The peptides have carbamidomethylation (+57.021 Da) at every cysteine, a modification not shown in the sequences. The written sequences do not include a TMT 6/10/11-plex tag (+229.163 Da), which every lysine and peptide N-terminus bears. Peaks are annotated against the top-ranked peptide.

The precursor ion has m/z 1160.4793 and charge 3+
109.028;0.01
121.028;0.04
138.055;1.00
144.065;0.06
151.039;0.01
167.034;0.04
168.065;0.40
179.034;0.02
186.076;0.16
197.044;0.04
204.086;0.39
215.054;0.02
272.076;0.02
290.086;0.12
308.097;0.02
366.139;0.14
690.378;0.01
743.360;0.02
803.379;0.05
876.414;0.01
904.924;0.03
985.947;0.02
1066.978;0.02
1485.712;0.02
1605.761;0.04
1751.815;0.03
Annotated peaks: no ion series assigned
Peptide: not identified
Precursor neutral mass: 3478.416 Da

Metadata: Sample: Bos taurus. Experimental condition: strain: Holstein; material: blood plasma. enzyme=trypsin. Data acquired on Q Exactive Plus.